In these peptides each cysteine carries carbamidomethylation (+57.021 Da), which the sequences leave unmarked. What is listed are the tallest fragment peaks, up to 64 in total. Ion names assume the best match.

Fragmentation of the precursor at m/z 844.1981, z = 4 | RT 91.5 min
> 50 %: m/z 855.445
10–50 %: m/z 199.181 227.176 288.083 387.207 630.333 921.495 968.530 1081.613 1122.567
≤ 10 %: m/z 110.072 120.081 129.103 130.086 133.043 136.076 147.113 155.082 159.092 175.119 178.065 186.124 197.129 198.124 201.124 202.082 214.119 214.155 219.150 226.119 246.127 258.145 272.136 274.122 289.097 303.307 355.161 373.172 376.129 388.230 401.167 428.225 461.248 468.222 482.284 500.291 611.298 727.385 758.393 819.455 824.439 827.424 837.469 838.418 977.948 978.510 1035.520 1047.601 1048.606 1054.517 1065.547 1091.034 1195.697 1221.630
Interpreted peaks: [(110.072, "immonium H"), (133.043, "immonium C(cam)"), (175.119, "y1"), (186.124, "int VN-28"), (198.124, "int PQ-28"), (199.181, "a2"), (201.124, "int LS"), (202.082, "int NS"), (214.119, "int VN"), (226.119, "int PQ"), (227.176, "b2"), (246.127, "int IC-28"), (272.136, "y2-17"), (274.122, "int IC"), (289.097, "int CQ"), (376.129, "int SCQ"), (387.207, "b3"), (388.230, "y3"), (428.225, "y7(2+)"), (468.222, "int PQNQ"), (482.284, "b4-18"), (500.291, "b4"), (630.333, "y5"), (758.393, "y6"), (819.455, "b7-18"), (837.469, "b7"), (838.418, "y7-17"), (855.445, "y7"), (968.530, "y8"), (1047.601, "b9"), (1048.606, "b9+i"), (1081.613, "y9"), (1091.034, "y19-18(2+)")]
Likeliest peptide: IICILSHPIKNTNDANSCQIIIPQNQVNR
How sure: fairly confident
Mods: only the fixed ones; Theoretical neutral mass: 3372.7395 Da; Mass error: +7.1 ppm; Matched intensity: 67%; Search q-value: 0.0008; Protein: Rab GDP dissociation inhibitor alpha (Gdi1, P50396); Position in protein: 300-328; Taxon: Mus musculus

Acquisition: The biological source of the sample is Mus musculus. Experimental condition: strain: C57BL/6J; material: isolated lung alveolar type 2 cells; genotype: Sftpc I73T knock-in with Emc3 deletion in AT2 cells (I73T/CreERT;Emc3 flox/flox). Proteins were digested with trypsin. The peptide ions were fragmented by HCD; the mass spectrometer was Q Exactive HF.